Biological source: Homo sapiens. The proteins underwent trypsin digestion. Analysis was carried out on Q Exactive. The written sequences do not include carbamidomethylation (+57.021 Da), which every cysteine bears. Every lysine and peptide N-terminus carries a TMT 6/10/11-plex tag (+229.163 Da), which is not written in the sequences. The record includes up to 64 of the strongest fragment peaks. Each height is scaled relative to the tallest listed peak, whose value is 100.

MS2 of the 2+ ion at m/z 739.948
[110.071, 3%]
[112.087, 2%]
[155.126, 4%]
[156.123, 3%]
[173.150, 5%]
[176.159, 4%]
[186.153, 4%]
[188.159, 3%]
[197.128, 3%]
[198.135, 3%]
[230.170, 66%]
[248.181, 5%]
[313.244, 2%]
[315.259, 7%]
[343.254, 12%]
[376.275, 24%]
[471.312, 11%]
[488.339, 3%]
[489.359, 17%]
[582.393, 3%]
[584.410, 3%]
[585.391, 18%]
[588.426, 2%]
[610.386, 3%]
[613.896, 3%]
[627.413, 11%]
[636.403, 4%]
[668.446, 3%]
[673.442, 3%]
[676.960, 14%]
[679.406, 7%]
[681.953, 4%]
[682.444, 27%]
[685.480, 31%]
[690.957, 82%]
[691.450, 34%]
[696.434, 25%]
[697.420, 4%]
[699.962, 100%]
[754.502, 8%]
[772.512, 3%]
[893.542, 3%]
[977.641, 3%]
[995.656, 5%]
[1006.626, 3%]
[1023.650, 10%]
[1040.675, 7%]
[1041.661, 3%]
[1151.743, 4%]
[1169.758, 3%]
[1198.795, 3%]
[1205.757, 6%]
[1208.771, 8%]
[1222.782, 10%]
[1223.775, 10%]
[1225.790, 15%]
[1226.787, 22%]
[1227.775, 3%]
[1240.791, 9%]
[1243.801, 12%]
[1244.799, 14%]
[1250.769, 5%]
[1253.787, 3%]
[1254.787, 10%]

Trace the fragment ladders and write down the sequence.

The precursor at m/z 739.948 with charge 2+ has a neutral mass of 1477.881 Da.

y fragments, read from the C-terminus, starting with one water and one proton (19.018):
y1 376.275: +357.257 = K(+229.16)
y2 489.359: +113.084 = L/I
y3 588.426: +99.067 = V
y4 685.480: +97.054 = P
Mass difference, last y ion to MH+: 793.41 = an unassigned stretch

b-ion series, N-terminus onward, starting at 1.007 (a proton):
b1 343.254: +342.247 = L/I with the terminal +229.16
b2 471.312: +128.058 = Q
b3 627.413: +156.101 = R

The complement of y 685.480 lies 167.00 from b 627.413: S(+79.97)

LQRS(ph)PVLK is the matched peptide, and its calculated mass is 1477.879 Da. Caveat: nothing in these steps tells L from I.

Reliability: almost certain, 99%
Peaks accounted for: 376.275 is y1 +K; 489.359 is y2 +L; 588.426 is y3 +V; 685.480 is y4 +P; 343.254 is b1 +L; 471.312 is b2 +Q; 627.413 is b3 +R; 754.502 is y5-H3PO4; 610.386 is b3-NH3; 696.434 is b4-H3PO4; 315.259 is a1; 690.957 is prec-H3PO4 2+; 112.087 is immonium R-NH3; 230.170 is cleaved tag